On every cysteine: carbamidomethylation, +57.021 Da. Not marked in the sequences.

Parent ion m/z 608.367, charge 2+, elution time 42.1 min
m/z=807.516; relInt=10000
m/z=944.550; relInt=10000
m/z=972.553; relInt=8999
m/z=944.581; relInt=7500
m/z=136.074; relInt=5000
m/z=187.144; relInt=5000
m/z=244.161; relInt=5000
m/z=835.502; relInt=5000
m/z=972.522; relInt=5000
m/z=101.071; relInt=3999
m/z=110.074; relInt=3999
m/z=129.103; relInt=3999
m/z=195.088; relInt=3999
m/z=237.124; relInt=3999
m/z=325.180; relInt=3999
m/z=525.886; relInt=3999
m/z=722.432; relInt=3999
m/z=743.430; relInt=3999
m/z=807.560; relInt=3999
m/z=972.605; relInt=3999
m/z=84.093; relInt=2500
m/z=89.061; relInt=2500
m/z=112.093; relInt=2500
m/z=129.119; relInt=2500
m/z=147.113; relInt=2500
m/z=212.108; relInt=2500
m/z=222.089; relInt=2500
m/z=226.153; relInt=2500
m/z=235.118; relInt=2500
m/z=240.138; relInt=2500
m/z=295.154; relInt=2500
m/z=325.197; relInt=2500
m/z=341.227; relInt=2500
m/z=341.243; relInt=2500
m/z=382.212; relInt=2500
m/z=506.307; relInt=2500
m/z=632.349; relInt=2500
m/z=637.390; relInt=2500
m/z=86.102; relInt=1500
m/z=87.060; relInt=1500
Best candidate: ALRPNLGLHPK
Match confidence: almost certain
Other possibilities: nothing close
Calculated mass: 1214.7248 Da; Intensity explained: 41%; Backbone bonds with an ion: 5 of 10; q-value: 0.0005; Observed mass: 1214.719 Da; Order not shown by the fragments: A1-R3, P4-G7
Peaks accounted for:
147.11	y1
244.16	y2
341.23	b3
722.43	b7
835.50	b8
972.55	b9
129.10	y1-H2O
226.15	y2-H2O
807.52	a8
944.58	a9
325.18	PNL internal
632.35	PNLGLH internal
110.07	Imm-H

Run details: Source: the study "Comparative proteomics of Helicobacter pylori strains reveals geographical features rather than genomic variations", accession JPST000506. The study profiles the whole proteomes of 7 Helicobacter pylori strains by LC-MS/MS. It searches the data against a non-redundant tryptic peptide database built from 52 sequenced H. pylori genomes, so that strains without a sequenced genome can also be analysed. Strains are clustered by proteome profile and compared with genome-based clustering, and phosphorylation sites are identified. Sample conditions: organism: Helicobacter pylori. Protein digestion was performed with trypsin.